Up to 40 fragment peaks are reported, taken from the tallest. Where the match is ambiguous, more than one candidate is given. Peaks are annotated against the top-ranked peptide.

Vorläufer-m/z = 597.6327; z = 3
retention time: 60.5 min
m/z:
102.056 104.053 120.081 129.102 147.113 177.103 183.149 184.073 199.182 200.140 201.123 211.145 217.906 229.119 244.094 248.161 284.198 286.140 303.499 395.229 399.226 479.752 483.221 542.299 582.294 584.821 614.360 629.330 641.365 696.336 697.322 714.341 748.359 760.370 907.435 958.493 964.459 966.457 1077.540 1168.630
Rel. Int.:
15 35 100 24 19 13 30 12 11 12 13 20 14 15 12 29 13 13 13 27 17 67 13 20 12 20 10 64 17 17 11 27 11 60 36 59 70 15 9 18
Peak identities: {"102.056": "a1", "104.053": "imm M", "120.081": "imm F", "129.102": "y1-18", "147.113": "y1", "201.123": "int EV-28", "229.119": "int EV", "244.094": "int NE", "248.161": "y2", "395.229": "y3", "483.221": "b4-18", "542.299": "y4", "582.294": "b5-18", "629.330": "y5", "696.336": "b6-18", "697.322": "b6-17", "714.341": "b6", "760.370": "y6", "907.435": "y7", "964.459": "y8", "1077.540": "y9"}
What it could be:
* EKNEVNLGFMSFFTK	high, 99%
PTMs: none | Formula: C82H123N19O24S | Calculated mass: 1789.8709 Da | Precursor mass error: +3.0 ppm | Matched intensity: 62% | Cleavages seen: 9 of 14 | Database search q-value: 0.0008 | Protein: Dihydrolipoyllysine-residue succinyltransferase component of 2-oxoglutarate dehydrogenase complex (odhB, A0ABT6TBZ3) | Observed mass: 1789.876 Da | Order not fixed by the main ion series: E1-N6

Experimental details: The sample comes from Cohnella sp. Recorded for this sample: strain: 56 VKM B-36720; genome: JAZDQE000000000; material: culture supernatant (secretome); extract: in-gel tryptic digest. enzyme=trypsin. The measurements used Q Exactive HF as the mass spectrometer and HCD for fragmentation.